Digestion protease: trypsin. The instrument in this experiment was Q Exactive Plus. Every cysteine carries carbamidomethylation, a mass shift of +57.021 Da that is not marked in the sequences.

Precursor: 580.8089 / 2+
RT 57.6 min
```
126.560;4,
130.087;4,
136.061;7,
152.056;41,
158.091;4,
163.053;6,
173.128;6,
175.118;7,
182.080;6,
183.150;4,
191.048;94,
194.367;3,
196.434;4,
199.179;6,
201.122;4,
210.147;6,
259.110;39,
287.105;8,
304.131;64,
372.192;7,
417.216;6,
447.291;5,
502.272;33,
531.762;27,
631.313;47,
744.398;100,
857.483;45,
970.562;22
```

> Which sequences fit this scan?
[Carbamyl]-M[Oxidation]ILLEVNNR (probable)

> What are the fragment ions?
175.118 y1 | 502.272 y4 | 631.313 y5 | 744.398 y6 | 857.483 y7 | 970.562 y8 | 191.048 b1 | 304.131 b2 | 417.216 b3 | 158.091 y1-NH3 | 163.053 a1